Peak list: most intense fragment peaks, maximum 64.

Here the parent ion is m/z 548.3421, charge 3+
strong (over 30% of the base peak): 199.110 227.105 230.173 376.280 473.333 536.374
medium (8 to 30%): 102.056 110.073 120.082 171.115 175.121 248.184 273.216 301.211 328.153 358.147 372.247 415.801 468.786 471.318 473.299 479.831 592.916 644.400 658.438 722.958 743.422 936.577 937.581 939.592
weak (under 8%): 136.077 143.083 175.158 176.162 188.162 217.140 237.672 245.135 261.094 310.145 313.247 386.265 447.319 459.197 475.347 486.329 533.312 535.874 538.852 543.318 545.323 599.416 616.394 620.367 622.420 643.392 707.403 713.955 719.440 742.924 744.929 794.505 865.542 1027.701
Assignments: 376.280 y1 +K[TMT6plex], 473.333 y2 +P, 415.801 y3 2+ +K[TMT6plex], 479.831 y4 2+ +Q, 536.374 y5 2+ +I, 592.916 y6 2+ +I, 658.438 y7 2+ +M, 722.958 y8 2+ +E, 199.110 b2 +TP, 328.153 b3 +E, 459.197 b4 +M, 471.318 y4-NH3 2+, 713.955 y8-H2O 2+, 310.145 b3-H2O, 171.115 a2, 217.140 internal MI-CO, 227.105 internal PE, 245.135 internal MI, 261.094 internal EM, 358.147 internal PEM, 486.329 internal QK[TMT6plex], 599.416 internal IQK[TMT6plex], 102.056 imm E, 230.173 whole tag
Putative peptide: TPEMIIQK[TMT6plex]PK[TMT6plex] (prob. 0.99)
Formula: C69[13C]8H133N15[15N]2O19S; Mass error: +9.2 ppm; Matched intensity: 64%; Bonds covered: 8 of 9; Source protein: AHNAK nucleoprotein (Ahnak, E9Q616)

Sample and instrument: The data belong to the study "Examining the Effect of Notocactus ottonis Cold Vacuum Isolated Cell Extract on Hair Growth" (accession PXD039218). Skin proteins extracted, FASP trypsin digestion, TMT 10-plex labelling, basic pH reversed-phase stage-tip fractionation into 12 fractions, LC-MS/MS on Q Exactive. Conditions of this sample: organism: Mus musculus; material: skin; treatment: vehicle (propylene glycol, ethanol, water); time: 1 week; fraction: 4. Protein digestion was performed with trypsin. Tandem mass spectra were obtained on Q Exactive by means of HCD fragmentation.